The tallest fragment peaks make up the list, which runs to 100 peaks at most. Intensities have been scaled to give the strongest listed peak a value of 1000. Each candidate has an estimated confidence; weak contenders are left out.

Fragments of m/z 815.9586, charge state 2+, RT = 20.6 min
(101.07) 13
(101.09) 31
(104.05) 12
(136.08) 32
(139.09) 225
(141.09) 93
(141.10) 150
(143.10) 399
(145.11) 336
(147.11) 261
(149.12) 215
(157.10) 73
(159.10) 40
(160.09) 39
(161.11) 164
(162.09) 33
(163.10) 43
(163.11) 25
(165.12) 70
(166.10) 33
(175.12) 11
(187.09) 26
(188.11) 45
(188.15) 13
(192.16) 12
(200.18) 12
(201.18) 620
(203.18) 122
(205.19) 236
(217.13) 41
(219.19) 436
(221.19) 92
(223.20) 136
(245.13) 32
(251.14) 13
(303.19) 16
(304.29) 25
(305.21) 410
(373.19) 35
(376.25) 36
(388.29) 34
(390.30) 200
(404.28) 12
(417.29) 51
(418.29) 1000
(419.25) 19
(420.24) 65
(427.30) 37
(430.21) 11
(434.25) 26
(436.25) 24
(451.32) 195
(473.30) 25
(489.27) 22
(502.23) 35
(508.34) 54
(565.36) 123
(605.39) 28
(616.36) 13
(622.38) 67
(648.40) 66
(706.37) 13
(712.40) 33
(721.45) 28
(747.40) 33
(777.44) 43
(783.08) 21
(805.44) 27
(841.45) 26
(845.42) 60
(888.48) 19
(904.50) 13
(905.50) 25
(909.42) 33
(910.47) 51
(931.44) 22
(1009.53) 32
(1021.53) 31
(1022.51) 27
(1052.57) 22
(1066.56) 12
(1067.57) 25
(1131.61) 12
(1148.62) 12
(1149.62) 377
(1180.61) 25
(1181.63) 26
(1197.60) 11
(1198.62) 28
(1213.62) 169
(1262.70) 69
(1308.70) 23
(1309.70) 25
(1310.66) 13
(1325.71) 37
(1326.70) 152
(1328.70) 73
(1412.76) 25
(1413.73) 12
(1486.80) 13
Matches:
1. [+304.2054]-IPFQEM[+15.9949]GGK[+304.2054], 99%
Mods: an iTRAQ 8-plex tag on the N-terminus, oxidation on M6 and an iTRAQ 8-plex tag on K9; Molecular formula: C59[13C]14H119N17[15N]2O20S; Theoretical neutral mass: 1629.9010 Da; Matched intensity: 29%; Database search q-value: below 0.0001; Residues the ladder does not order: P2-Q4
Interpreted peaks: 101.07 -> immonium Q, 104.05 -> immonium M, 373.19 -> internal PFQ, 390.30 -> a1+, 418.29 -> b1+, 451.32 -> y1+, 502.23 -> internal PFQE, 508.34 -> y2+, 565.36 -> y3+, 648.40 -> y4-CH4SO+, 712.40 -> y4+, 777.44 -> y5-CH4SO+, 841.45 -> y5+, 905.50 -> y6-CH4SO+, 1052.57 -> y7-CH4SO+, 1066.56 -> b6+, 1149.62 -> y8-CH4SO+, 1180.61 -> b8+, 1181.63 -> b8+ iso1, 1213.62 -> y8+

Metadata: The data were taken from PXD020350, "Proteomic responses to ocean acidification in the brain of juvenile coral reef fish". organism=Acanthochromis polyacanthus. Sample details: material: whole brain; time: juvenile, 5 weeks old; extract: protein, tryptic peptides, SCX fractionated; mixed channels: control and elevated CO2 (short-term, long-term, inter-generational) for sensitive and tolerant parental phenotypes. Proteins were proteolysed with trypsin. Instrument = Q Exactive HF.